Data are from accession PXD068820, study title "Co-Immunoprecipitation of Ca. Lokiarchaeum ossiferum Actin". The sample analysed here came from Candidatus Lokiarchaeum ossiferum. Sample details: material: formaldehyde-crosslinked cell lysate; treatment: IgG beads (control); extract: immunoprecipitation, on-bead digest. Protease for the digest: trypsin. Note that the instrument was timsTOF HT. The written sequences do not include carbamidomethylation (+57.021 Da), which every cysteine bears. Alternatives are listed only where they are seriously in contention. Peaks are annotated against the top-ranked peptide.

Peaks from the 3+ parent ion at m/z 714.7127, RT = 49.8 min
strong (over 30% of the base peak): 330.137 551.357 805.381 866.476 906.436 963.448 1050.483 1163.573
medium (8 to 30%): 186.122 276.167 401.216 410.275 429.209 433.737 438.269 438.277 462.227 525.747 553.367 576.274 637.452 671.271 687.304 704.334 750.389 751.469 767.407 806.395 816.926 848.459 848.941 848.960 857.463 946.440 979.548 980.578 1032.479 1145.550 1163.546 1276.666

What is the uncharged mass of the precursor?
2141.116 Da, obtained as 3 × (m/z − 1.00728).

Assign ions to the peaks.
276.167 [y(2)], 462.227 [y(4)], 576.274 [y(5)], 704.334 [y(6)], 805.381 [y(7)], 906.436 [y(8)], 963.448 [y(9)], 1050.483 [y(10)], 525.747 [y(10)++], 1163.573 [y(11)], 1276.666 [y(12)], 857.463 [y(17)++], 330.137 [b(3)], 429.209 [b(4)], 767.407 [b(8)], 866.476 [b(9)], 979.548 [b(10)], 687.304 [y(6)-NH3], 1032.479 [y(10)-H2O], 1145.550 [y(11)-H2O], 848.941 [y(17)-NH3++], 750.389 [b(8)-NH3], 848.459 [b(9)-H2O], 401.216 [a(4)], 438.269 [internal-PIAGV], 551.357 [internal-PIAGVI]

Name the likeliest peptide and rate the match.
{"SQNVPIAGVILSGTTQNADTR": "secure"}

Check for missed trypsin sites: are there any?
No site was missed.

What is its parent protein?
DRTGG domain-containing protein (NEF87_001707, A0ABY6HPJ4), residues 185 to 205.

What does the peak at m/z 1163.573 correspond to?
mz=1163.573; ion=y(11); description=the last 11 residues (LSGTTQNADTR), charge 1+

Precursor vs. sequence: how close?
The error is +4.0 ppm, given a calculated m/z of 714.7098.